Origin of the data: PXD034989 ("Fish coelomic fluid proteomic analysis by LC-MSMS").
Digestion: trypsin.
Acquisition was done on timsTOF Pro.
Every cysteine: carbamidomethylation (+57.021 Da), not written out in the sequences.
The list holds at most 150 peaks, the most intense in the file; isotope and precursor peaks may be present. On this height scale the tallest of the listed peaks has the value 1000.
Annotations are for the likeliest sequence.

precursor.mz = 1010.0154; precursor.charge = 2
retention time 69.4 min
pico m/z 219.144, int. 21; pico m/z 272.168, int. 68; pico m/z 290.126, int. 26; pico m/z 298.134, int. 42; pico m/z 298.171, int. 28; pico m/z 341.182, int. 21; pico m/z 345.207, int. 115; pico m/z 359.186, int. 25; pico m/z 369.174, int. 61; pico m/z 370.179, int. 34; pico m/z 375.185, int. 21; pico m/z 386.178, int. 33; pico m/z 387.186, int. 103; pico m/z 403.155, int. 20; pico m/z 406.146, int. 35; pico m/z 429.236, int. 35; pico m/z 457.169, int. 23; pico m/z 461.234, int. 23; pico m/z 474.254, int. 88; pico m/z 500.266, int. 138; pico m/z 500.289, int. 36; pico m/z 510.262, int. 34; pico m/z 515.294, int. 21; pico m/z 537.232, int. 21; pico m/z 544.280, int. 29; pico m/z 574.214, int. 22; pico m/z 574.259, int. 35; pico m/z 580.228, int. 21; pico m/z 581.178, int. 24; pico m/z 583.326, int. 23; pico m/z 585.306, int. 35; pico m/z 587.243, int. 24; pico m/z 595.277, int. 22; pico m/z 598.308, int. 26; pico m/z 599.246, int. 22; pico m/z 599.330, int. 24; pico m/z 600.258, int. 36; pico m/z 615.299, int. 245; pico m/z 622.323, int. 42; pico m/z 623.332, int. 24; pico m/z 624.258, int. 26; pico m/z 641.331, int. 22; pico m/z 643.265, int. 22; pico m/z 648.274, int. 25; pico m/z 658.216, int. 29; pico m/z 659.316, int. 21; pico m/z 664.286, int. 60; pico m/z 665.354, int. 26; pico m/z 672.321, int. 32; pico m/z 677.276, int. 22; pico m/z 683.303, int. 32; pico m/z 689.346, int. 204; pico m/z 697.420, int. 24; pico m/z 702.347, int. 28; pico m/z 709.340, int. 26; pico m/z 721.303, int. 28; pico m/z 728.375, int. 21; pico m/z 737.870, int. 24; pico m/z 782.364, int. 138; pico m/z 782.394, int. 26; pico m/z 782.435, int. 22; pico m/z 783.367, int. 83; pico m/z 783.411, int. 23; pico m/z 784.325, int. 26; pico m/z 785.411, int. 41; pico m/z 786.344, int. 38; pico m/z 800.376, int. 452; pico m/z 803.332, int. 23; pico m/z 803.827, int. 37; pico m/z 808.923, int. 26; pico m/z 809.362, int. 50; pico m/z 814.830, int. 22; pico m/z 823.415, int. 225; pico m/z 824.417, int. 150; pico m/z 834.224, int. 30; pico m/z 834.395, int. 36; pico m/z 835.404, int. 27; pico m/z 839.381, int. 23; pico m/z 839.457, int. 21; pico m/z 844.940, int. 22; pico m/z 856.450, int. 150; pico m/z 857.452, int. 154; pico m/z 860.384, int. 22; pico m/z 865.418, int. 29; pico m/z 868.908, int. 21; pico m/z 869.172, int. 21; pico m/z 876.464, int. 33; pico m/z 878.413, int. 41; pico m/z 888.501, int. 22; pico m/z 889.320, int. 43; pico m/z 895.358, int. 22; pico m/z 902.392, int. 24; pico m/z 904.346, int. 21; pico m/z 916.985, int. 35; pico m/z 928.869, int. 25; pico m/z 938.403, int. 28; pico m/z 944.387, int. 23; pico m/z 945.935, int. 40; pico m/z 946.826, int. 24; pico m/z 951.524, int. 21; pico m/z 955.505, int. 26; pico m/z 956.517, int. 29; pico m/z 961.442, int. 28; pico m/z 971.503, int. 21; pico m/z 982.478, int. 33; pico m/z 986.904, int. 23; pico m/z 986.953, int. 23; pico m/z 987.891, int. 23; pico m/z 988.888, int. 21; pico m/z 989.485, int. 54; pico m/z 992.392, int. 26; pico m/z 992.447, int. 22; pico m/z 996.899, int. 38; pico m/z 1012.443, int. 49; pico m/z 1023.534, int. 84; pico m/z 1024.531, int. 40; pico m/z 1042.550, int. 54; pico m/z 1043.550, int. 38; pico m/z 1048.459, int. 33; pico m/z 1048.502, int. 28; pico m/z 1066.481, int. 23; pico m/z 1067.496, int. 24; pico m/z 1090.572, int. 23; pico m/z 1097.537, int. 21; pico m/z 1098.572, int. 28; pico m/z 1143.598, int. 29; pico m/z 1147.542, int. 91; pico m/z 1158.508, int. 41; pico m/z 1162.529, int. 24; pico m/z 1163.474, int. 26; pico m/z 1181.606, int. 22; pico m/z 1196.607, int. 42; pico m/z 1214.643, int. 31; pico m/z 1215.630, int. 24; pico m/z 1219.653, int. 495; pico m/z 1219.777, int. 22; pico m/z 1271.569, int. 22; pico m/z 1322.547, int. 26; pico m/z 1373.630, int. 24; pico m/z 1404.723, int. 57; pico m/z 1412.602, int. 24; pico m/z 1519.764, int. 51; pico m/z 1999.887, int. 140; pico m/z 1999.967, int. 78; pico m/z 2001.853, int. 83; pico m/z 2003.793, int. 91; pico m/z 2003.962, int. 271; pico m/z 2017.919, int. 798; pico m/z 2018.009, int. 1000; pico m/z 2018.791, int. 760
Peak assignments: y11 at 1219.653, b8 at 800.376, b6 at 615.299, y7 at 823.415, y16-H2O(2+) at 857.452, y7 13C at 824.417, b5 at 500.266, b8-H2O at 782.364, y3 at 345.207, b4 at 387.186, y4 at 474.254, y9 at 1023.534, b8-H2O 13C at 783.367, b4-H2O at 369.174, y13 at 1404.723, y14 at 1519.764, b12 at 1196.607, y9 13C at 1024.531, internal DTVL at 429.236, y17(2+) at 916.985, b4-H2O 13C at 370.179, b7 at 672.321, y12-H2O(2+) at 665.354, b11 at 1097.537
Assignment: ADTVLDGQPVTVTTFEPTK [99%]
Mods: none
Monoisotopic mass: 2018.0208 Da
Neutral mass: 2018.016 Da
Order not shown by the fragments: A1-D2, T3-V4, P9-V10, T13-F15, P17-K19